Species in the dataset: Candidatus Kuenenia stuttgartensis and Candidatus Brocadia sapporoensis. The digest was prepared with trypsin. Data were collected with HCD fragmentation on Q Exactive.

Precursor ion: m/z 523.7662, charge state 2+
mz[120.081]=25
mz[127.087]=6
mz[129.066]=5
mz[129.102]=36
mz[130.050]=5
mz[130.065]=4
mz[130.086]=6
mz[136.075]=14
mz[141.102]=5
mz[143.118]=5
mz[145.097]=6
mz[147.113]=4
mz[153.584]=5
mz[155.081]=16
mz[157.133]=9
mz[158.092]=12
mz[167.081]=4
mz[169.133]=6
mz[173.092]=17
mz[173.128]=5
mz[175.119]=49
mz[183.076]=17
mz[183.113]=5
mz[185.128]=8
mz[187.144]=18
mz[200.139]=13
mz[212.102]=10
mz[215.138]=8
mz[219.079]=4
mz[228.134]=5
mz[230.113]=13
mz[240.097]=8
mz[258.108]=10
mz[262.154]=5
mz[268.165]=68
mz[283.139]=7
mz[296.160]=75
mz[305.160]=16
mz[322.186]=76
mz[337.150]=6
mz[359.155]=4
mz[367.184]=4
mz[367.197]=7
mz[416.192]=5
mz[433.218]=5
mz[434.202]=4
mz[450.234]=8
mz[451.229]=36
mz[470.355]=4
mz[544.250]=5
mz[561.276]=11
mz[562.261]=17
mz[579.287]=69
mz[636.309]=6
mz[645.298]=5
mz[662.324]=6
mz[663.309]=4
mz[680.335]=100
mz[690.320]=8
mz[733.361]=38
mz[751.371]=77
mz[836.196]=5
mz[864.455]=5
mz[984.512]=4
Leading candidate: (-17.03)-QAIATQEFR (secure, 99%)
Modified residues: cyclisation to pyroglutamate on the N-terminus | Monoisotopic mass: 1045.5193 Da | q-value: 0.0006 | Residues whose order the peaks leave open: Q1-A2
Fragment matches: immonium F 120.081 | internal-AT-CO 145.097 | a2 155.081 | internal-AI-CO 157.133 | y1-NH3 158.092 | internal-AT 173.092 | y1 175.119 | b2 183.076 | internal-AI 185.128 | internal-TQ-H2O 212.102 | internal-TQ 230.113 | internal-QE-H2O 240.097 | internal-QE 258.108 | a3 268.165 | b3 296.160 | y2-NH3 305.160 | y2 322.186 | internal-TQE 359.155 | y6-H2O++ 367.184 | b4 367.197 | y3-H2O 433.218 | y3-NH3 434.202 | b5-H2O 450.234 | y3 451.229 | y4-H2O 561.276 | y4-NH3 562.261 | y4 579.287 | y5-H2O 662.324 | y5-NH3 663.309 | y5 680.335 | y6-H2O 733.361 | y6 751.371 | y7 864.455